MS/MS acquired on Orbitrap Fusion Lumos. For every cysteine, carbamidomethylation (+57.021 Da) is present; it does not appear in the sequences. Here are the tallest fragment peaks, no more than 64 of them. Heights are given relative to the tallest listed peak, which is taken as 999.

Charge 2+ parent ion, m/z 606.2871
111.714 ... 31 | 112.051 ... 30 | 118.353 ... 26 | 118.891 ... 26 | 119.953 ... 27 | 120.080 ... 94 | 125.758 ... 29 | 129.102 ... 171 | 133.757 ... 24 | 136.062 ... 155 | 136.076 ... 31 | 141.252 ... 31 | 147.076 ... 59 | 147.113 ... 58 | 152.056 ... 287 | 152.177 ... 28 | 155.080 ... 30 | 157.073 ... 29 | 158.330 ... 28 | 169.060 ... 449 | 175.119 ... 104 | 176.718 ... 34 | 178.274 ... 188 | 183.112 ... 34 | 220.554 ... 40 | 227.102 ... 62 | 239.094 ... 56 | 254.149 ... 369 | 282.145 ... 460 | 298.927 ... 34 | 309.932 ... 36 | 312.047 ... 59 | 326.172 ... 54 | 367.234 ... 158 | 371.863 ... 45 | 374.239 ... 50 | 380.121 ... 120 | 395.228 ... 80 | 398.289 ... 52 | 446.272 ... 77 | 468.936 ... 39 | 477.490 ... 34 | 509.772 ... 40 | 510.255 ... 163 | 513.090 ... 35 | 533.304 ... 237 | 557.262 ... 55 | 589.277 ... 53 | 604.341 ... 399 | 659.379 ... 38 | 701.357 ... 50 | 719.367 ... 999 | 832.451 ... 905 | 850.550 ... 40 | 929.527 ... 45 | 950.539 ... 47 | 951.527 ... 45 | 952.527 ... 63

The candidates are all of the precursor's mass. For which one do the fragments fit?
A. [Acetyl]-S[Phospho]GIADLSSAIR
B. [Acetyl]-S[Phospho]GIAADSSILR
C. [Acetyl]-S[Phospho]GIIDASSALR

Final answer: C, [Acetyl]-S[Phospho]GIIDASSALR. b and y ion matches: 5 for A, 3 for B and 7 for C.

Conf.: 0.99
Fragment assignments:
ion	m/z
b2-H3PO4	169.060
y1	175.119
b3-H3PO4	282.145
b3	380.121
b4-H3PO4	395.228
y4	446.272
b5-H3PO4	510.255
y5	533.304
y6	604.341
y7-H2O	701.357
y7	719.367
y8	832.451